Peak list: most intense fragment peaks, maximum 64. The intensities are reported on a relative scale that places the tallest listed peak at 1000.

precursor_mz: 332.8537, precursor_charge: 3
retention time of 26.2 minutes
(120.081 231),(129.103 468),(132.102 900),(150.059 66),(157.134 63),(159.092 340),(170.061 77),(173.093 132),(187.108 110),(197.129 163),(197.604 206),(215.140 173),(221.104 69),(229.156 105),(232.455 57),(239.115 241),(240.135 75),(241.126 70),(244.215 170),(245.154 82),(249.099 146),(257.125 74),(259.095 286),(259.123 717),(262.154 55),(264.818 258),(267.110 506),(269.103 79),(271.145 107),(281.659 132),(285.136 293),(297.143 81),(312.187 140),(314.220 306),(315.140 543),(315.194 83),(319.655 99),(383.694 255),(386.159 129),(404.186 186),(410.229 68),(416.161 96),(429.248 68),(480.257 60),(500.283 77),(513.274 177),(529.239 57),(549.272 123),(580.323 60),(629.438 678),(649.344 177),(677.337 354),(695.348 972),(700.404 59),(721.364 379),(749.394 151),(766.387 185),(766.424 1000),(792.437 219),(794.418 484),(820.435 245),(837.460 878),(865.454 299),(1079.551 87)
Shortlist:
1. HEKKGDVAL, 99%
Modifications: none | Molecular formula: C43H73N13O14 | Precursor mass error: -0.7 ppm | Intensity explained: 42% | Cleavages seen: 6 of 8 | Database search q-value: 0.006 | Protein's organism: Homo sapiens | Measured neutral mass: 995.539 Da
What each peak is:
y1 132.102
b2 267.110
b4++ 262.154
b5 580.323
b6 695.348
b7 794.418
b8 865.454
b2-H2O 249.099
b5-H2O++ 281.659
b6-H2O 677.337
a2 239.115
a7 766.424
a8 837.460
KKG internal 314.220
KKGD internal 429.248

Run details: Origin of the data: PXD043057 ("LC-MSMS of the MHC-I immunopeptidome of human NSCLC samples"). The sample was sourced from Homo sapiens. Note that the peptides were measured with no protease digestion. Instrument = orbitrap.